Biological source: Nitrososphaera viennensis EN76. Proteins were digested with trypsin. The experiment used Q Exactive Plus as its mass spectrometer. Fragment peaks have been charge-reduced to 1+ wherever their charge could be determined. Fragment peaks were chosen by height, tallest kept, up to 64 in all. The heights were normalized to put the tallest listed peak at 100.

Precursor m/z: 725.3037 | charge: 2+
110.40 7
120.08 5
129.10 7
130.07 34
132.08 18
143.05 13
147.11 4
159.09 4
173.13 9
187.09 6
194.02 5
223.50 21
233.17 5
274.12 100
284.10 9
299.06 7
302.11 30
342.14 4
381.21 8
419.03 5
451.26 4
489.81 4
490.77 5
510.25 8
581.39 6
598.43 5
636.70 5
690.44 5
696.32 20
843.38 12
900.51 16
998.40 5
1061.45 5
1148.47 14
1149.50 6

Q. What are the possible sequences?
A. DWSSMFGEEFSK (99%)

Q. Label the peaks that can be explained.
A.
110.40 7 none
120.08 5 imm F
129.10 7 y1-H2O
130.07 34 none
132.08 18 none
143.05 13 none
147.11 4 y1
159.09 4 imm W
173.13 9 none
187.09 6 none
194.02 5 none
223.50 21 none
233.17 5 none
274.12 100 a2
284.10 9 b2-H2O
299.06 7 none
302.11 30 b2
342.14 4 none
381.21 8 y3
419.03 5 none
451.26 4 none
489.81 4 none
490.77 5 none
510.25 8 y4
581.39 6 none
598.43 5 none
636.70 5 none
690.44 5 none
696.32 20 y6
843.38 12 y7
900.51 16 none
998.40 5 none
1061.45 5 y9
1148.47 14 none
1149.50 6 none

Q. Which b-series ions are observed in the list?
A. b2.

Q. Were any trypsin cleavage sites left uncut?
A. Zero.

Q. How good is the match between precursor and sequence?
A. Computed m/z 725.3032, giving +0.7 ppm error.

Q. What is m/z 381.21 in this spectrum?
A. The ion y3 gives the peak at m/z 381.21; it corresponds to the last 3 residues (FSK), charge 1+.